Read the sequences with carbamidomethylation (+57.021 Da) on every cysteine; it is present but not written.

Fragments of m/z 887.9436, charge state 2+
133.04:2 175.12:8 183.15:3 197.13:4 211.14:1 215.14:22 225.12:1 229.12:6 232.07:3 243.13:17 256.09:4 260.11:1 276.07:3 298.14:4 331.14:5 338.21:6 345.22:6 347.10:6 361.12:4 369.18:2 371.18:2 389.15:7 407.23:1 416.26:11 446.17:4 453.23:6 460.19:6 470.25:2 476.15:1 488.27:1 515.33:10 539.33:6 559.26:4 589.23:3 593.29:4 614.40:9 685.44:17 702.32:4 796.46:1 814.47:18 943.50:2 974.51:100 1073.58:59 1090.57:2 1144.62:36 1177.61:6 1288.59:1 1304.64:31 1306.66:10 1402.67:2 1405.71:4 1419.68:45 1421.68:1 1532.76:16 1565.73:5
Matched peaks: 974.51 = y9; 1073.58 = y10; 1419.68 = y13; 1144.62 = y11; 1304.64 = y12; 215.14 = a2; 814.47 = y8; 243.13 = b2; 685.44 = y7; 1532.76 = y14; 416.26 = y4; 515.33 = y5; 614.40 = y6; 175.12 = y1; 389.15 = internal LDC; 460.19 = internal LDCA; 229.12 = internal LD; 347.10 = internal DCA; 338.21 = b3-H2O; 453.23 = b4-H2O; 345.22 = y3; 331.14 = internal CAV; 702.32 = b6; 446.17 = internal DCAV; 361.12 = internal CEA; 232.07 = internal CA; 276.07 = internal DC; 133.04 = imm. C(cam); 260.11 = internal VC; 225.12 = b2-H2O; 796.46 = y8-H2O
Best hit: EILDCAVCEAVVAAVR
Est. probability: 0.99
Other contenders: -
Calculated monoisotopic mass: 1773.8753 Da
Explained intensity: 86%
Bond coverage: 13 of 15
From protein: Pulmonary surfactant-associated protein B (LOC113497828, A0A7E5VYH6)
Location: 888-903
Protein's organism: Trichoplusia ni
Observed mass: 1773.873 Da
Termini: one end was not made by the enzyme

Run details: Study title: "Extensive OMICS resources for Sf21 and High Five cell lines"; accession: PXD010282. The study's record names Spodoptera frugiperda and Trichoplusia ni. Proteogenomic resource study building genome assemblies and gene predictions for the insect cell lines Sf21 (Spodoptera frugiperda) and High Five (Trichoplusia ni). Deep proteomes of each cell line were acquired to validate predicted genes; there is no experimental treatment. Recorded for this sample: strain: High Five; material: cells; extract: tryptic peptides, high pH reversed-phase prefractionated; method: MaxQuant Andromeda peak list, HCD FTMS. Protein cleavage by trypsin. Where isotope peaks gave a fragment's charge, it was converted to its singly charged m/z.